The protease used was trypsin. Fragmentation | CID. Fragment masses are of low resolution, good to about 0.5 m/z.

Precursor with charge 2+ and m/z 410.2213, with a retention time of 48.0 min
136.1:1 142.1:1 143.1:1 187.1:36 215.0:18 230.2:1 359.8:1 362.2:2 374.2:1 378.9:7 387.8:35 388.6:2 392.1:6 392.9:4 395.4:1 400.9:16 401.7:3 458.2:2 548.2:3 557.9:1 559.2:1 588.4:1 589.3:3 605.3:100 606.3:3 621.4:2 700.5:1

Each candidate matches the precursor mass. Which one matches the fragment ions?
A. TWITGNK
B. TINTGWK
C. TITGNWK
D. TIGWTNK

Choice D, TIGWTNK. Matched ions (b and y): 3 for A, 3 for B, 3 for C and 7 for D.

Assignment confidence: firm, 99%
Fragment matches: 362.2 [y3]; 548.2 [y4]; 605.3 [y5]; 215.0 [b2]; 458.2 [b4]; 559.2 [b5]; 187.1 [a2]; 400.9 [prec-H2O++]; 606.3 [y5 13C]